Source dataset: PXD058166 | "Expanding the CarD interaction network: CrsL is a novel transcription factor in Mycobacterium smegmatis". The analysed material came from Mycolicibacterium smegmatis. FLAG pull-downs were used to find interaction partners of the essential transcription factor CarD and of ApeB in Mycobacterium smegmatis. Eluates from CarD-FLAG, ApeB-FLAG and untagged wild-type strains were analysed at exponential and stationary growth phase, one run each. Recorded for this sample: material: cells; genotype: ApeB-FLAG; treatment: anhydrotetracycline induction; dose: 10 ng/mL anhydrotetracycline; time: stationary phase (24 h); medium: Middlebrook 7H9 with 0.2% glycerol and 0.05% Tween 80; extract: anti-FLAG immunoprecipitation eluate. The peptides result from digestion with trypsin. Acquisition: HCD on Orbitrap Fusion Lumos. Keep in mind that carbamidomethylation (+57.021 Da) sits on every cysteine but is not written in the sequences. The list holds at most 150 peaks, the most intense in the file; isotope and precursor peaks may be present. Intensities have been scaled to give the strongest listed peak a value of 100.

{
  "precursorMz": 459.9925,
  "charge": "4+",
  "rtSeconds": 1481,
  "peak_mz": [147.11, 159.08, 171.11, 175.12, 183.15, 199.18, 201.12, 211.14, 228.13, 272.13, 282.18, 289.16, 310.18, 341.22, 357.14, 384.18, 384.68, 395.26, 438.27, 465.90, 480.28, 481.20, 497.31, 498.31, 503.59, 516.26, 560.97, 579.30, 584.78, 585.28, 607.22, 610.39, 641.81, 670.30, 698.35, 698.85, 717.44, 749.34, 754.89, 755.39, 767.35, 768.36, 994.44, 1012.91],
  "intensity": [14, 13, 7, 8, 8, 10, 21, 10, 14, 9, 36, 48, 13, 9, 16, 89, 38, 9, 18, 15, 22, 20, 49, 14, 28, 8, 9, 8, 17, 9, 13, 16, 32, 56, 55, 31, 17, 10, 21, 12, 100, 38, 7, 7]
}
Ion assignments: 175.12 [y(1)+]; 289.16 [y(2)+]; 516.26 [y(8)++]; 584.78 [y(9)++]; 641.81 [y(10)++]; 698.35 [y(11)++]; 465.90 [y(11)+++]; 754.89 [y(12)++]; 503.59 [y(12)+++]; 579.30 [y(15)+++]; 159.08 [b(2)+]; 272.13 [y(2)-NH3+]; 228.13 [int GGL]; 341.22 [int LLN]; 585.28 [y(9)++ isotope]; 698.85 [y(11)++ isotope]; 755.39 [y(12)++ isotope]
Peptide candidates:
1. TGGLLLNHCITRPDNR (99%)
Mods: only the fixed ones | Formula: C76H129N27O24S | Calculated monoisotopic mass: 1835.9424 Da | Protein match: Cyclopropane fatty-acyl-phospholipid synthase (MSMEI_6119, I7FML1) | Taxon: Mycolicibacterium smegmatis | Stretches of unproven order: G3-L4, C9-D14
Likely also present: SKPLALPGSDTYK, 3+, precursor 459.58. Ions: 147.11 [y(1)+]; 310.18 [y(2)+]; 497.31 [b(5)+]; 610.39 [b(6)+]; 670.30 [y(6)+]; 767.35 [y(7)+]